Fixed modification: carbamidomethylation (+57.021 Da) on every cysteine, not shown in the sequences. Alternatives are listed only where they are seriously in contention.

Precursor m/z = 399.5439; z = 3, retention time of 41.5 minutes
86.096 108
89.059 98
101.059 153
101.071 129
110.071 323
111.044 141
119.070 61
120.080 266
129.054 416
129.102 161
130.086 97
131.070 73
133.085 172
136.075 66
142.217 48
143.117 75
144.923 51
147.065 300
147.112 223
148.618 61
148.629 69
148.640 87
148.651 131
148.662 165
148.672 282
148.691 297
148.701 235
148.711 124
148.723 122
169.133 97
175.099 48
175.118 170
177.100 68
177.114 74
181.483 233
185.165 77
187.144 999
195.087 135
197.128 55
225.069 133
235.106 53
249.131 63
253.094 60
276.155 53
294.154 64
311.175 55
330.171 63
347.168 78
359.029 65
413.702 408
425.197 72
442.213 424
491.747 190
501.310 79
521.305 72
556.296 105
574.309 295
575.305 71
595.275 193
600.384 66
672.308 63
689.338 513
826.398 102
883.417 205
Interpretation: TLVGHDNWVR
Reliability: confident
Calculated monoisotopic mass: 1195.6098 Da; Share of listed intensity explained: 40%; Bond coverage: 6 of 9; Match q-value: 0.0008; Species: Homo sapiens; Measured neutral mass: 1195.610 Da; Order not fixed by the main ion series: T1-L2, N7-V9
Fragment ions:
86.096,immonium L/I
110.071,immonium H
175.118,y1
187.144,a2
197.128,b2-H2O
294.154,int VGH
413.702,y6++
442.213,y7++
491.747,y8++
556.296,y4-H2O
574.309,y4
672.308,y5-NH3
689.338,y5
826.398,y6
883.417,y7

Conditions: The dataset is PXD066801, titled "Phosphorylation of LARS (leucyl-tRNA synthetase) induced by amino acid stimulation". Material from Homo sapiens was analysed. The study asks which post-translational modifications leucyl-tRNA synthetase (LARS) acquires when cells are stimulated with amino acids, linked to its lysosomal, mTORC1-activating role. FLAG-tagged LARS expressed in HEK293T cells was affinity-purified after 24 h amino acid starvation or after 1 h amino acid restimulation, and the LARS gel band was analysed for phosphorylation. Sample conditions: strain: HEK293T; material: cells; genotype: overexpression of FLAG-tagged LARS; extract: anti-FLAG affinity purification, in-gel digest of LARS band. Digestion was done with trypsin. Which instrument? Orbitrap Eclipse.